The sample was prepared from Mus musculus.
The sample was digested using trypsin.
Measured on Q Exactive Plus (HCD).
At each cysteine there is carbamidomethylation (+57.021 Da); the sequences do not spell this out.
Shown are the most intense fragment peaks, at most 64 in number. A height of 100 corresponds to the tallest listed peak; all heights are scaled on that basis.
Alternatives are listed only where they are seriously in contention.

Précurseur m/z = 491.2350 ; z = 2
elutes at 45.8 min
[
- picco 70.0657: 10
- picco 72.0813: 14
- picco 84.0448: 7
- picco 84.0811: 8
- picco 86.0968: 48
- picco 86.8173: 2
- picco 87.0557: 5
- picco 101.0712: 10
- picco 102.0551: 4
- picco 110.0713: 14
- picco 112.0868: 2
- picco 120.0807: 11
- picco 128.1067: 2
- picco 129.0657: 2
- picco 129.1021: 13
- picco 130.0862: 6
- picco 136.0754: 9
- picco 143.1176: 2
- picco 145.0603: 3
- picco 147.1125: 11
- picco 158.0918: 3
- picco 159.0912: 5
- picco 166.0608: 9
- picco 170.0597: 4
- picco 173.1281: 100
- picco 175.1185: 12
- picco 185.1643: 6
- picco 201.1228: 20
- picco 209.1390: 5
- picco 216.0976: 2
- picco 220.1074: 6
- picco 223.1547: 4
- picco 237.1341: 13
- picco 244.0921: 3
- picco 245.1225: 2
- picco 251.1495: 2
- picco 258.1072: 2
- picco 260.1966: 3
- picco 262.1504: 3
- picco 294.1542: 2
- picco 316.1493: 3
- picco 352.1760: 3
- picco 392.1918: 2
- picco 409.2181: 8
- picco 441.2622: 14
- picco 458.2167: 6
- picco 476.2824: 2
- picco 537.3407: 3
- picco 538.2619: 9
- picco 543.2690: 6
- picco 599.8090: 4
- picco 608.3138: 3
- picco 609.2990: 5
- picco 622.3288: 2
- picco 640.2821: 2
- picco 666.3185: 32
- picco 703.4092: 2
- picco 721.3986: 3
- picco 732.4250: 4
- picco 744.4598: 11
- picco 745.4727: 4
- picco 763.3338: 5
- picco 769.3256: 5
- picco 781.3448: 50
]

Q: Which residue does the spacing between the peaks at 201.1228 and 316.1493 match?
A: They sit 115.0265 apart, and that matches aspartate (D) (residue mass 115.0269).

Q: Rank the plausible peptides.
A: SLDGAEFSR
Estimated probability: 99%

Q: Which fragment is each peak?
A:
  84.0448 immonium E-H2O
  86.0968 immonium L/I
  101.0712 int(GA-CO)
  102.0551 immonium E
  112.0868 immonium R-NH3
  120.0807 immonium F
  129.0657 int(GA)
  158.0918 y(1)-NH3
  173.1281 a(2)
  175.1185 y(1)
  201.1228 b(2)
  244.0921 int(DGA)
  245.1225 y(2)-NH3
  258.1072 int(GAE)
  262.1504 y(2)
  316.1493 b(3)
  392.1918 y(3)-NH3
  409.2181 y(3)
  538.2619 y(4)
  609.2990 y(5)
  666.3185 y(6)
  763.3338 y(7)-H2O
  781.3448 y(7)

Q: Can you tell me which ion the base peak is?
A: m/z 173.1281, ion a(2), the first 2 residues (SL), charge 1+, minus CO.

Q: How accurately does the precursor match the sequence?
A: A theoretical m/z of 491.2354 puts the error at -0.9 ppm.

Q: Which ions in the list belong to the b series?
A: b2 and b3.